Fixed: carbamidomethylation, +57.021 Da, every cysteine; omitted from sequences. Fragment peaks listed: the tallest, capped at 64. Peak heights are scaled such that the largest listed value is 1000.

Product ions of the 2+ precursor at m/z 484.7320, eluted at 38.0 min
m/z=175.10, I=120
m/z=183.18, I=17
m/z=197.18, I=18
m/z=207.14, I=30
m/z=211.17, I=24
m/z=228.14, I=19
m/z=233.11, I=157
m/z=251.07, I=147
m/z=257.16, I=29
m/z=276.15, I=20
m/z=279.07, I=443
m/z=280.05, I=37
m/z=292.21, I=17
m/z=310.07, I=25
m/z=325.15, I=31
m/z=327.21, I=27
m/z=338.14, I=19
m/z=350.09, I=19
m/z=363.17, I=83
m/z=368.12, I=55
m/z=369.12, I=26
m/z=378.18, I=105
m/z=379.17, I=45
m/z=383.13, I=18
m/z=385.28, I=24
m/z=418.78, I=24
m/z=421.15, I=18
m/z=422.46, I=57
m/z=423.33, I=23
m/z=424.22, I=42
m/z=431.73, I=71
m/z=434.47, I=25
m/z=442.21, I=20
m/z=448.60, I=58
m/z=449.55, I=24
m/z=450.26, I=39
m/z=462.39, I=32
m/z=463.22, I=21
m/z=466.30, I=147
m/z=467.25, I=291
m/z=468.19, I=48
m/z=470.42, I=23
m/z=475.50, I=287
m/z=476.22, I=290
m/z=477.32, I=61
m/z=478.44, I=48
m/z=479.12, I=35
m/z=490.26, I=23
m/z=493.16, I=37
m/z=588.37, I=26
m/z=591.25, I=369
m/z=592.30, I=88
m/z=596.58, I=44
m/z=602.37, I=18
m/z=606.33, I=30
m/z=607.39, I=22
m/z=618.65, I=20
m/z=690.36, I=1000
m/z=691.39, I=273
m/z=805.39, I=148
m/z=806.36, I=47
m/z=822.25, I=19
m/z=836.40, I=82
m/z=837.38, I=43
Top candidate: YDVDLSEK
Posterior probability: 99%
PTMs: none
Monoisotopic mass: 967.4498 Da
Error: -0.4 ppm
Explained intensity: 62%
Bonds covered: 6 of 7
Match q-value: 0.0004
Protein: 2,3-bisphosphoglycerate-dependent phosphoglycerate mutase (gpmA, P62709)
Order taken from the database: E7-K8
Fragment assignments:
251.07 a2
276.15 y2
279.07 b2
363.17 y3
378.18 b3
475.50 parent-H2O 2+
476.22 y4
477.32 y4 13C
493.16 b4
591.25 y5
592.30 y5 13C
606.33 b5
690.36 y6
691.39 y6 13C
805.39 y7
806.36 y7 13C

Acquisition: Source organism: Escherichia coli. Conditions of this sample: method: C18 nanoLC, Orbitrap Fusion Lumos, positive mode, DDA CID. Digestion: trypsin. MS2 fragmentation method: CID. Fragment m/z values are accurate only to about 0.5.